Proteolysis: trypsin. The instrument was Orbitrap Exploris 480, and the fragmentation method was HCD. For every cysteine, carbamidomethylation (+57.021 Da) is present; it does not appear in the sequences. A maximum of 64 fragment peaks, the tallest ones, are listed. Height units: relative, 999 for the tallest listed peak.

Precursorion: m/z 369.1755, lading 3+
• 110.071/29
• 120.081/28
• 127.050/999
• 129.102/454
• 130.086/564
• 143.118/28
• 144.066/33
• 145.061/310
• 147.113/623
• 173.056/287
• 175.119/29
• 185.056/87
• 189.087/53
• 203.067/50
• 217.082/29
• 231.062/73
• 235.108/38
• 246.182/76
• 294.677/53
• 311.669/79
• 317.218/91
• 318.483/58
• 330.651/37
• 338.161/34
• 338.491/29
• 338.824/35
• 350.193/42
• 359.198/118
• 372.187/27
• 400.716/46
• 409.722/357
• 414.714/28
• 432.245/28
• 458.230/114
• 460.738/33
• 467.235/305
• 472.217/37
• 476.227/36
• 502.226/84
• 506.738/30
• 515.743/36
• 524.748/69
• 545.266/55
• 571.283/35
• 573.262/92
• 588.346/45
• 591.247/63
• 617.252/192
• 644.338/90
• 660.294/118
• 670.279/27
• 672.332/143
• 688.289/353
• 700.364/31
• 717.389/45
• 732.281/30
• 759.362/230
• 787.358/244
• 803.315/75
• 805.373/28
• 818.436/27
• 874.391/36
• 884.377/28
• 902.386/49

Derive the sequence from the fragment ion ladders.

The precursor has m/z 369.1755 and charge 3+, which gives a neutral mass of 1104.505 Da.

Here is the y series, read from the C-terminus and starting from water plus a proton (19.018):
y1 147.113: +128.095 = K
y2 246.182: +99.069 = V
y3 317.218: +71.036 = A
y4 432.245: +115.027 = D
y5 588.346: +156.101 = R
y6 717.389: +129.043 = E
y7 818.436: +101.047 = T
Gap from the last y ion to MH+: 287.08 = an unresolved gap

Putting the steps together: [287.08]TERDAVK. This is not a full sequence.

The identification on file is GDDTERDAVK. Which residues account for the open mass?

GDD weighs 287.075, for the gap of 287.08.
Calculated mass 1104.505 Da; observed 1104.505 Da.

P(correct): 99%
What each peak is: 147.113 = y1, 246.182 = y2, 317.218 = y3, 432.245 = y4, 588.346 = y5, 294.677 = y5^2+, 717.389 = y6, 359.198 = y6^2+, 818.436 = y7, 409.722 = y7^2+, 467.235 = y8^2+, 524.748 = y9^2+, 173.056 = b2, 129.102 = y1-18, 130.086 = y1-17, 700.364 = y6-17, 350.193 = y6-18^2+, 400.716 = y7-18^2+, 458.230 = y8-18^2+, 515.743 = y9-18^2+, 145.061 = a2, 189.087 = internal DT-28, 203.067 = internal DD-28, 217.082 = internal DT, 231.062 = internal DD, 472.217 = internal ERDA, 502.226 = internal DTER